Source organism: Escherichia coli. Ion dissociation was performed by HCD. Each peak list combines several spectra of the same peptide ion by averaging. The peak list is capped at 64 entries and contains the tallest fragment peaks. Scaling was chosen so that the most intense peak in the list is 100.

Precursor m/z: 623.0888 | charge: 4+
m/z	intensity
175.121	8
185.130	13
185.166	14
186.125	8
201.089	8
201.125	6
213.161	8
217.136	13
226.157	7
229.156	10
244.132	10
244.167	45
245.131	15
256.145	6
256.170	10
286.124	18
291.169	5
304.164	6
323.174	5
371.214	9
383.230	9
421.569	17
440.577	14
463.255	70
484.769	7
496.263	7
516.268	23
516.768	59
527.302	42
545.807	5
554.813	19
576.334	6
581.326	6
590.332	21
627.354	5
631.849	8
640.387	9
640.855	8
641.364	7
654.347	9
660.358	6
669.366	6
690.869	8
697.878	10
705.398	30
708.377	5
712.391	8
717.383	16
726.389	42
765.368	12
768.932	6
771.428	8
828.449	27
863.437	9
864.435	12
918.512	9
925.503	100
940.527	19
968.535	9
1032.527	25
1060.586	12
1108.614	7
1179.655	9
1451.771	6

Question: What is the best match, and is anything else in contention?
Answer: EAIKRAEAAPAATGGGIPGMLPWPK
Reliability: 99%

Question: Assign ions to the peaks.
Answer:
- int. AI, 185.13
- b2, 201.09
- int. ML-CO, 217.14
- y2-H2O, 226.16
- int. AAT, 244.13
- y2, 244.17
- int. ML, 245.13
- int. PGM, 286.12
- y8(2+), 463.26
- int. PGMLP, 496.26
- y4, 527.30
- b11-H2O(2+), 545.81
- b11(2+), 554.81
- b12(2+), 590.33
- b13-H2O(2+), 631.85
- y5, 640.39
- b13(2+), 640.86
- b13(2+) 13C, 641.36
- b14-H2O(2+), 660.36
- b14(2+), 669.37
- b15(2+), 697.88
- b16-H2O(2+), 717.38
- b16(2+), 726.39
- y6, 771.43
- y7, 828.45
- y8, 925.50
- b9, 940.53
- b11, 1108.61
- b12, 1179.66
- b16, 1451.77